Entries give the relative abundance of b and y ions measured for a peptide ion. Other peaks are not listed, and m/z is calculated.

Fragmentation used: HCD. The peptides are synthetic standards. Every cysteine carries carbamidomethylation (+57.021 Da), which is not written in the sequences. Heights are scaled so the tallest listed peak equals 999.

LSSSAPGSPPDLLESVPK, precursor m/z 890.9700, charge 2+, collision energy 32
147.113 ... 76 y(1)
201.123 ... 278 b(2)
244.166 ... 831 y(2)
343.234 ... 29 y(3)
375.187 ... 52 b(4)
430.266 ... 104 y(4)
446.225 ... 179 b(5)
499.282 ... 55 y(9)++
547.808 ... 537 y(10)++
559.309 ... 112 y(5)
591.324 ... 60 y(11)++
668.361 ... 360 y(13)++
672.393 ... 64 y(6)
687.331 ... 42 b(8)
703.880 ... 31 y(14)++
785.477 ... 152 y(7)
834.428 ... 162 y(17)++
900.504 ... 43 y(8)
997.556 ... 183 y(9)
1094.609 ... 868 y(10)
1181.641 ... 150 y(11)
1238.663 ... 155 y(12)
1335.715 ... 999 y(13)
1406.753 ... 39 y(14)

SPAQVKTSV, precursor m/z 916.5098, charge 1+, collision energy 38
185.092 ... 388 b(2)
205.118 ... 24 y(2)
256.129 ... 484 b(3)
306.166 ... 40 y(3)
384.188 ... 999 b(4)
434.261 ... 213 y(4)
483.256 ... 198 b(5)
533.329 ... 50 y(5)
712.399 ... 53 b(7)

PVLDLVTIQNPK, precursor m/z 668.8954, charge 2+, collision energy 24
147.113 ... 63 y(1)
197.128 ... 999 b(2)
244.166 ... 249 y(2)
310.213 ... 376 b(3)
358.208 ... 245 y(3)
425.239 ... 595 b(4)
486.267 ... 266 y(4)
538.324 ... 459 b(5)
599.351 ... 207 y(5)
637.392 ... 432 b(6)
700.399 ... 900 y(6)
738.440 ... 125 b(7)
799.467 ... 712 y(7)
851.524 ... 24 b(8)
912.551 ... 255 y(8)
979.582 ... 63 b(9)
1027.578 ... 470 y(9)
1093.625 ... 50 b(10)
1140.662 ... 813 y(10)
1239.731 ... 62 y(11)

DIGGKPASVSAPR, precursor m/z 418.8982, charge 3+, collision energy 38
175.119 ... 602 y(1)
272.172 ... 339 y(2)
343.209 ... 108 y(3)
430.241 ... 481 y(4)
616.341 ... 263 y(6)
687.378 ... 168 y(7)
784.431 ... 999 y(8)

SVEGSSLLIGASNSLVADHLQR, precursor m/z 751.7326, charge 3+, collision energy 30
175.119 ... 162 y(1)
187.108 ... 700 b(2)
303.178 ... 109 y(2)
316.150 ... 146 b(3)
370.196 ... 13 y(6)++
373.172 ... 74 b(4)
416.262 ... 105 y(3)
419.730 ... 29 y(7)++
460.204 ... 39 b(5)
476.272 ... 20 y(8)++
519.788 ... 24 y(9)++
547.236 ... 21 b(6)
553.320 ... 371 y(4)
576.810 ... 64 y(10)++
620.326 ... 174 y(11)++
655.844 ... 171 y(12)++
660.320 ... 45 b(7)
668.347 ... 188 y(5)
684.355 ... 999 y(13)++
739.385 ... 484 y(6)
740.897 ... 752 y(14)++
773.404 ... 39 b(8)
797.439 ... 543 y(15)++
838.453 ... 396 y(7)
853.981 ... 157 y(16)++
897.497 ... 135 y(17)++
941.013 ... 68 y(18)++
951.537 ... 156 y(8)
969.524 ... 257 y(19)++
1034.045 ... 271 y(20)++
1038.569 ... 124 y(9)
1152.612 ... 96 y(10)
1239.644 ... 182 y(11)
1310.681 ... 86 y(12)
1367.703 ... 418 y(13)
1480.787 ... 136 y(14)
1593.871 ... 38 y(15)

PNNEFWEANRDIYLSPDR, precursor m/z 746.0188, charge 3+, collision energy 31
175.119 ... 627 y(1)
212.103 ... 999 b(2)
290.146 ... 17 y(2)
326.146 ... 371 b(3)
387.199 ... 145 y(3)
455.188 ... 374 b(4)
474.231 ... 277 y(4)
567.799 ... 64 y(9)++
587.315 ... 210 y(5)
602.257 ... 120 b(5)
624.820 ... 113 y(10)++
629.784 ... 30 b(10)++
660.339 ... 469 y(11)++
687.297 ... 110 b(11)++
724.860 ... 481 y(12)++
743.839 ... 51 b(12)++
750.378 ... 261 y(6)
788.336 ... 42 b(6)
817.900 ... 707 y(13)++
825.371 ... 34 b(13)++
863.462 ... 151 y(7)
891.434 ... 666 y(14)++
917.379 ... 36 b(7)
925.429 ... 23 b(15)++
955.955 ... 212 y(15)++
978.489 ... 60 y(8)
1012.977 ... 450 y(16)++
1069.998 ... 313 y(17)++

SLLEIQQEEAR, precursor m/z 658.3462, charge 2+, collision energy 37
175.119 ... 267 y(1)
201.123 ... 926 b(2)
246.156 ... 324 y(2)
314.207 ... 284 b(3)
375.199 ... 142 y(3)
443.250 ... 170 b(4)
504.241 ... 212 y(4)
632.300 ... 425 y(5)
760.358 ... 720 y(6)
873.442 ... 999 y(7)
1002.485 ... 834 y(8)
1115.569 ... 453 y(9)